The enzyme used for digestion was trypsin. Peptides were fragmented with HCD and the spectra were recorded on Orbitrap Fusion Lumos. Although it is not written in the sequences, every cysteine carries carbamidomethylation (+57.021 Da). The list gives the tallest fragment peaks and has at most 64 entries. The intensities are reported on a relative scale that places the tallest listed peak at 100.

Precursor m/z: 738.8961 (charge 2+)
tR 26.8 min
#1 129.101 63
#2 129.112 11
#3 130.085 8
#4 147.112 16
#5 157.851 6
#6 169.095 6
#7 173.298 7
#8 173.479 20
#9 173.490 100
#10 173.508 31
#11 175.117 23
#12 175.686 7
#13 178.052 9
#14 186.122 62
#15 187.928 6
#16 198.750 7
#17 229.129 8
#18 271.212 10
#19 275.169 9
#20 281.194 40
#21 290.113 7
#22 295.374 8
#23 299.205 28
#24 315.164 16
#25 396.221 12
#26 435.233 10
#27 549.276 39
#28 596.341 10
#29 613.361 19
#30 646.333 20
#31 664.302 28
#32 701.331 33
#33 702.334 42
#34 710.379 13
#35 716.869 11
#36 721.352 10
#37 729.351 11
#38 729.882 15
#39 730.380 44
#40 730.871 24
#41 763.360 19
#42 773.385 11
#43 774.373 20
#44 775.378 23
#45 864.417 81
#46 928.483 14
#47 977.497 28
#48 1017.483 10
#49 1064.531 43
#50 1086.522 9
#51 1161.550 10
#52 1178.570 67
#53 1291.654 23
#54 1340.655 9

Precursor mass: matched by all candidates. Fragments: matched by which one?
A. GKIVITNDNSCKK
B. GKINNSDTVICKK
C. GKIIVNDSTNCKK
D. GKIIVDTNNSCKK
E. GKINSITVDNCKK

The answer is GKINSITVDNCKK, option E.

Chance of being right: 99%
Fragment assignments: y1-18 129.101; y1-17 130.085; y1 147.112; b2-17 169.095; b2 186.122; a3 271.212; b3-18 281.194; b3 299.205; INS internal 315.164; b4-17 396.221; y3 435.233; y4 549.276; b6-17 596.341; b6 613.361; y11^2+ 646.333; y5 664.302; y12^2+ 710.379; prec-18^2+ 729.882; prec-17^2+ 730.380; y7 864.417; y8 977.497; y9 1064.531; y10-17 1161.550; y10 1178.570; y11 1291.654